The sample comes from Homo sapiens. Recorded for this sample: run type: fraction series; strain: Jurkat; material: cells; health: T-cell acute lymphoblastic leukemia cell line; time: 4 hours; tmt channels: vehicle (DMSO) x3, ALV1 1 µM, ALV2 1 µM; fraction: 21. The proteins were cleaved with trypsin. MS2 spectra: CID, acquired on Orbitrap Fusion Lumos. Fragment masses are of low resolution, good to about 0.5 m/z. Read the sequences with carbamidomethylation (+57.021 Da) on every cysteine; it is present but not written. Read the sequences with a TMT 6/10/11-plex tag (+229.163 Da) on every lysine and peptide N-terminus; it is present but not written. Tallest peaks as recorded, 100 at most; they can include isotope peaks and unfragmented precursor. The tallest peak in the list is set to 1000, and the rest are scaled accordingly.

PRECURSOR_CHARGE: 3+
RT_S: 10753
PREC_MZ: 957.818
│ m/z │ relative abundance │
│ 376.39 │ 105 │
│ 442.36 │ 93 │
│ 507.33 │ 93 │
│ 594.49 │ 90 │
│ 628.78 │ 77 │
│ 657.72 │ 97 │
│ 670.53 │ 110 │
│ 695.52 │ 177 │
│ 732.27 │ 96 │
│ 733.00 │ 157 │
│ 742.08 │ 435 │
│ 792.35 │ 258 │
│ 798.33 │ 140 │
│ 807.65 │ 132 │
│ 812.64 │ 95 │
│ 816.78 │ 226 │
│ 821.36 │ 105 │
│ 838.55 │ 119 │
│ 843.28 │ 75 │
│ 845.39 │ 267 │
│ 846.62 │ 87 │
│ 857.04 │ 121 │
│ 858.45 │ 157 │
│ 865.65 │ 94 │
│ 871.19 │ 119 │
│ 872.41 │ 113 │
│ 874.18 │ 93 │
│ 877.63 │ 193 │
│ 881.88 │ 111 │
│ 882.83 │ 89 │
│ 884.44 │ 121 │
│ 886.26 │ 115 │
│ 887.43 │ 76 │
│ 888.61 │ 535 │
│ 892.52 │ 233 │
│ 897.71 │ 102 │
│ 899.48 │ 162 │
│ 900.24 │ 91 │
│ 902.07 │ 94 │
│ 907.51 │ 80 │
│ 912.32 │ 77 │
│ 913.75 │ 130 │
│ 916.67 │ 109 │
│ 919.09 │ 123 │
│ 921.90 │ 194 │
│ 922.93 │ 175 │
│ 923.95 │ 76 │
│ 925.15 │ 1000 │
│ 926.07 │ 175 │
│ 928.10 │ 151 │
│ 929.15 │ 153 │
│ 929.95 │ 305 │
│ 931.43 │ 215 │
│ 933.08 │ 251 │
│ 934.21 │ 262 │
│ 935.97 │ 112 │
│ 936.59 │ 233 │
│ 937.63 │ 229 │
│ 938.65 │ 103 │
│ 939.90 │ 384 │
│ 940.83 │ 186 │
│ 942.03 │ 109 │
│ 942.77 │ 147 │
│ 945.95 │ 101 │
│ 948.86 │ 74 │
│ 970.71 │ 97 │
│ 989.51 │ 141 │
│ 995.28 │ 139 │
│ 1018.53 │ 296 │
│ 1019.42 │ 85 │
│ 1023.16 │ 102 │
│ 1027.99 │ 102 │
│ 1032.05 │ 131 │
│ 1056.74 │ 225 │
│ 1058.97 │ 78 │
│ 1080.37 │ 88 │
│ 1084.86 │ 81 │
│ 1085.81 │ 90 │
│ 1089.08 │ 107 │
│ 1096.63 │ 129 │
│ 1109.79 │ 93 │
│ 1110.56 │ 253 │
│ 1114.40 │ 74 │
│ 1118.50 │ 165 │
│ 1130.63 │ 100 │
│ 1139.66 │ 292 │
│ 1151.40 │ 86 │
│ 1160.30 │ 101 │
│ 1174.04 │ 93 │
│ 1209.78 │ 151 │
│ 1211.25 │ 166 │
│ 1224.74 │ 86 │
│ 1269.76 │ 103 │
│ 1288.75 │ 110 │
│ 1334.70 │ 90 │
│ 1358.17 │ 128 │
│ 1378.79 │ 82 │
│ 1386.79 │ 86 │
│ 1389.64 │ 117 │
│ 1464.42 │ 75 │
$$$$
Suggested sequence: INIDLTAGGGQNVTGLEMYTSASSSR (0.90)
Modified residues: only the fixed ones
Elemental formula: C117[13C]4H200N33[15N]O44S
Explained intensity: 17%
Cleavages seen: 11 of 25
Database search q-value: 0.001
Species: Homo sapiens
Precursor neutral mass: 2870.432 Da
Stretches of unproven order: I1-T6, G8-Q11, N12-V13, G15-L16, A22-R26
Peak assignments:
507.33 → y5
695.52 → y13++ or y7
742.08 → b13++
792.35 → b14++
858.45 → y8
877.63 → b16++
899.48 → b6
970.71 → b7
989.51 → y9
1089.08 → b19++
1118.50 → y10
1139.66 → b20++
1269.76 → b11
1288.75 → y12
1389.64 → y13